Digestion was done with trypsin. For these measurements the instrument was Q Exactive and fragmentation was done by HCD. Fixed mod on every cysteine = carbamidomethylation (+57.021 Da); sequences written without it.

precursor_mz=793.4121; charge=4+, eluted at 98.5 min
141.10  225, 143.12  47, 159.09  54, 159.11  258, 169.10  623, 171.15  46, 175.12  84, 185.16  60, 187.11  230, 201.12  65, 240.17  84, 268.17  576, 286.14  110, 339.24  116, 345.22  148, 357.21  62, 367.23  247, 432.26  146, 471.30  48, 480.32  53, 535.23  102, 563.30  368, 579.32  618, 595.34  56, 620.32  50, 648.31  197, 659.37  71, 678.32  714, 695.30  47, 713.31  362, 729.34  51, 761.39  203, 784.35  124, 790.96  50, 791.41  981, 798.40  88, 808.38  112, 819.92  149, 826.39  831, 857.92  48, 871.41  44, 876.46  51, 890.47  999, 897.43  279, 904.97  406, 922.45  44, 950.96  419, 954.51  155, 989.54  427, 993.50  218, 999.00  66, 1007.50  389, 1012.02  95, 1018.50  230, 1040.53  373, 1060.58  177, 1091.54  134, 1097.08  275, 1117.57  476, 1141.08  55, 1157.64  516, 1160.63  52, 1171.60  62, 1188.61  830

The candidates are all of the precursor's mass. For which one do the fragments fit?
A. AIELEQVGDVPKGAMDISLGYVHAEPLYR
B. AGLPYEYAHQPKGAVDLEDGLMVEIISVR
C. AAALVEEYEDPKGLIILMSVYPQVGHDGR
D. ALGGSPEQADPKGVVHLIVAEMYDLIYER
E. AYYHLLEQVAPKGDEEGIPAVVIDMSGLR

E (AYYHLLEQVAPKGDEEGIPAVVIDMSGLR).

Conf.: 99%
What each peak is:
175.12  y1+ +R
345.22  y3+ +GL
432.26  y4+ +S
563.30  y5+ +M
678.32  y6+ +D
791.41  y7+ +I
890.47  y8+ +V
989.54  y9+ +V
1060.58  y10+ +A
1157.64  y11+ +P
579.32  y11++
535.23  b4+
648.31  b5+ +L
761.39  b6+ +L
1018.50  b8+ +EQ
1117.57  b9+ +V
1188.61  b10+ +A
857.92  b15++
922.45  b16++ +E
950.96  b17++ +G
1007.50  b18++ +I
1091.54  b20++ +PA
1141.08  b21++ +V
141.10  internal AP-CO
169.10  internal AP
268.17  internal VAP
367.23  internal PAVV
480.32  internal PAVVI
595.34  internal PAVVID